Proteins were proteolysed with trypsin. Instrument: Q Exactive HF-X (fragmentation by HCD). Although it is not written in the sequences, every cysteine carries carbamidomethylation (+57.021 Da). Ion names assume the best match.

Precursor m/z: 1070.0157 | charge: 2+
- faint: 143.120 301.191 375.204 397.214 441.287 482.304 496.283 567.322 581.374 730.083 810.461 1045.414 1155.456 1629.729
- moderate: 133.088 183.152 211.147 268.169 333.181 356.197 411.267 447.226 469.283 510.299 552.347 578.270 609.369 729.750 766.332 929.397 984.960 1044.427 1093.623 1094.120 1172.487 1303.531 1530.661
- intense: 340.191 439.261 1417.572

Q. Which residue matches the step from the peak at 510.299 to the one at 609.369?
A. The spacing of 99.070 matches valine (V), whose residue mass is 99.068.

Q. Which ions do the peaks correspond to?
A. 333.181 y3 +GEK, 447.226 y4 +N, 578.270 y5 +M, 766.332 y7 +GM, 929.397 y8 +Y, 1044.427 y9 +D, 1172.487 y10 +Q, 1303.531 y11 +M, 1417.572 y12 +N, 1530.661 y13 +I, 1629.729 y14 +V, 984.960 y17^2 +PLE, 268.169 b3 +GIP, 510.299 b5 +LE, 609.369 b6 +V, 1155.456 y10-17, 143.120 a2, 482.304 a5, 581.374 a6, 340.191 int PLE, 439.261 int PLEV, 552.347 int PLEVI

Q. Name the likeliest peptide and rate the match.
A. GIPLEVINMQDYGMMNGEK, near certain

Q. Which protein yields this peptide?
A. PTS sugar transporter subunit IIB (MX635_03815, A0AAW8R6Y7, Carnobacterium divergens), residues 77 to 95 (not unique: other genes encoding it, 2).

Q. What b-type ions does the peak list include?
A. b3, b5 and b6.

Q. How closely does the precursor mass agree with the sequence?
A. Calc. m/z 1069.9996, error +15.1 ppm.

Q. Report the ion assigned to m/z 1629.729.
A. m/z 1629.729 = y14; the last 14 residues (VINMQDYGMMNGEK), charge 1+.